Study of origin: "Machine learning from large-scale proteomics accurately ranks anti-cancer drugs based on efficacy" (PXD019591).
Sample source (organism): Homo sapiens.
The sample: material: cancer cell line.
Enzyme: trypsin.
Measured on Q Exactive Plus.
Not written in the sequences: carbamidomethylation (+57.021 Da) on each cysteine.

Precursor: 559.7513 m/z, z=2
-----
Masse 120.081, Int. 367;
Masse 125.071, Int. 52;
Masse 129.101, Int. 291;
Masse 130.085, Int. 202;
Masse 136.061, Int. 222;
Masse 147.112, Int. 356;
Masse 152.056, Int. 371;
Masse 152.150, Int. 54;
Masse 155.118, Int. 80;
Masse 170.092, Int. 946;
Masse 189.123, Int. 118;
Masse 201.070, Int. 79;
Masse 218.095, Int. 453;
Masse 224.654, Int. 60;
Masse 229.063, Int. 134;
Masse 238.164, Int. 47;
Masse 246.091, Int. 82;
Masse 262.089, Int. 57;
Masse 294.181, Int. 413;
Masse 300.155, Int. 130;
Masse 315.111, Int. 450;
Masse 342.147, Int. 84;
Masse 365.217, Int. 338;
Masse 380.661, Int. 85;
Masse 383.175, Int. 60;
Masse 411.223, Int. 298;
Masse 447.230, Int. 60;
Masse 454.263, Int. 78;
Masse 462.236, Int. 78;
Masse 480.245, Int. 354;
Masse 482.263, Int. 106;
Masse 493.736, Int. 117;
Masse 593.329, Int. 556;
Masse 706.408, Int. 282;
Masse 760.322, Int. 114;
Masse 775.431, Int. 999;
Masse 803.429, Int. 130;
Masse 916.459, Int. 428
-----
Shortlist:
1. NMS[Phospho]IIDAFK, 0.99
Mass error: +0.1 ppm | Backbone bonds with an ion: 7 of 8 | From protein: Double-strand break repair protein MRE11 (MRE11, P49959) | Taxon: Homo sapiens | Precursor neutral mass: 1117.488 Da | Order not shown by the fragments: N1-M2
Interpreted peaks:
ion	m/z
y1	147.112
y2	294.181
y3	365.217
y4	480.245
y5	593.329
y6	706.408
b2	246.091
y1-H2O	129.101
y1-NH3	130.085
y4-H2O	462.236
y7-H3PO4	775.431
b2-NH3	229.063
b3-H3PO4	315.111
a2	218.095
IDA internal	300.155
immonium F	120.081